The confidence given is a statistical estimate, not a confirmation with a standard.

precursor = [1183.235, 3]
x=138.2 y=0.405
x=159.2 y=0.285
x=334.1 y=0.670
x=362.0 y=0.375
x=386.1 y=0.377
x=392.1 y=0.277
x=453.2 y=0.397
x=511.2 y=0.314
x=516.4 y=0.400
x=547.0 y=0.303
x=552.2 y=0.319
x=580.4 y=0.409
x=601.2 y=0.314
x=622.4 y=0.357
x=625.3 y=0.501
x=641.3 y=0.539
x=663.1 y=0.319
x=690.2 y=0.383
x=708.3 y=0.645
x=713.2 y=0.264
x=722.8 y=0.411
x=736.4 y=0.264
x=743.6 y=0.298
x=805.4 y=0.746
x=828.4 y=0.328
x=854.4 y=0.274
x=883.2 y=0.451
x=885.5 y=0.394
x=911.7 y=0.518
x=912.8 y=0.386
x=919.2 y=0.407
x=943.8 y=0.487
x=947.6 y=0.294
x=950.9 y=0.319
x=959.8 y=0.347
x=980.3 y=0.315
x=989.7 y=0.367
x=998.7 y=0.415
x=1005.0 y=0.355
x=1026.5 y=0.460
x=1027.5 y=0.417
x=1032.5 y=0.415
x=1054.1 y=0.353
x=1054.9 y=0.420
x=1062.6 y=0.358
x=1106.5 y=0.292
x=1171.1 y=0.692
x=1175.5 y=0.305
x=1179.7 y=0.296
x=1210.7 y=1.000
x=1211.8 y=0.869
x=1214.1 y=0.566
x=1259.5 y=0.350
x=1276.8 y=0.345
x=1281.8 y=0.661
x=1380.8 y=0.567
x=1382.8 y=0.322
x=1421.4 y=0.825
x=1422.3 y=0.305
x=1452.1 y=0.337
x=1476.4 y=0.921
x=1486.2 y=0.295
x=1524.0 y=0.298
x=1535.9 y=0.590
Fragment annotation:
y(5)	625.3
y(7) +TQ	854.4
y(9) +DG	1026.5
y(11) +AL	1210.7
y(12) +A	1281.8
y(13) +V	1380.8
y(17)^2	919.2
y(20)^2 +SIS	1062.6
y(21)^2 +S	1106.5
y(28)^3	947.6
b(3) +AM[Oxidation]D	334.1
b(5) +FV	580.4
b(6) +Q	708.3
b(14)^2	713.2
y(6)-NH3	736.4
b(18)-H2O^2 or y(8)	911.7
imm. W	159.2
y(11) isotope	1211.8
Putative peptide: AM[Oxidation]DFVQGQQTSGASSISQWAAVAALDGTQEHLAR, probability 90%
Mods: oxidation on M2
Formula: C150H235N45O53S
Explained intensity: 32%
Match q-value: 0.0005
Residues whose order the peaks leave open: A1-D3, F4-V5, G7-A13, S15-S17, Q18-A21, A24-L25, D26-G27, T28-Q29, E30-R34

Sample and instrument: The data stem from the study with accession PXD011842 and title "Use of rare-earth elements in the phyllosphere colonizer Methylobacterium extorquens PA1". Sample source (organism): Methylorubrum extorquens PA1. The sample: strain: PA1; material: bacterial cells; setting: in planta (Arabidopsis thaliana phyllosphere). The protease here was trypsin. Data were collected with HCD fragmentation on Orbitrap Fusion. Fragment tolerance: 0.5 m/z.